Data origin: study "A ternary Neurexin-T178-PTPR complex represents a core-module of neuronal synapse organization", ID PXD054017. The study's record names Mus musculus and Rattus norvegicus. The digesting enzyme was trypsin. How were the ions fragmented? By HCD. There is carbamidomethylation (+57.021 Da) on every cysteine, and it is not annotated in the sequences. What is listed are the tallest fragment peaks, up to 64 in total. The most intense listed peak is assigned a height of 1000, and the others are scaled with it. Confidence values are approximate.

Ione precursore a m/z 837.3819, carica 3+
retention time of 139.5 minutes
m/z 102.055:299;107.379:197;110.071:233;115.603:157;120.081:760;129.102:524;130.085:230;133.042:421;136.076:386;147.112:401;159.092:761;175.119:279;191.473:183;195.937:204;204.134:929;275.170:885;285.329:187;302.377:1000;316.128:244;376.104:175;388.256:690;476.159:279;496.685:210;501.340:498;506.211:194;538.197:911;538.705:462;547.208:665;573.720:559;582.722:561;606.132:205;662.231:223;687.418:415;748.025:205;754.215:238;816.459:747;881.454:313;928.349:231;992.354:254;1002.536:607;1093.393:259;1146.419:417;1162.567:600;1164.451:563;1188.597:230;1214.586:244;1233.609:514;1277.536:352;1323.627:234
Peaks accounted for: y_1 +K at 147.112 | y_2 +G at 204.134 | y_3 +A at 275.170 | y_4 +L at 388.256 | y_5 +L at 501.340 | y_6 +W at 687.418 | y_7 +E at 816.459 | y_8 +W at 1002.536 | y_9 +C at 1162.567 | y_10 +A at 1233.609 | b_4 at 538.197 | b_8 at 992.354 | b_8++ at 496.685 | b_9 +T at 1093.393 | b_9++ at 547.208 | b_10 +A at 1164.451 | b_10++ at 582.722 | b_11 +L at 1277.536 | y_1-H2O at 129.102 | y_1-NH3 at 130.085 | b_8-CH4SO at 928.349 | b_10-H2O at 1146.419 | b_10-H2O++ at 573.720 | internal WE at 316.128 | internal CWE at 476.159 | internal CWEW at 662.231 | imm E at 102.055 | imm H at 110.071 | imm F at 120.081 | imm C(cam) at 133.042 | imm W at 159.092
Match: M[Oxidation]FNEHGMETALACWEWLLAGK
Estimated probability: 65%
Other possibilities: MFNEHGM[Oxidation]ETALACWEWLLAGK (30%)
The doubt is over which residue is modified.
Neutral mass: 2509.124 Da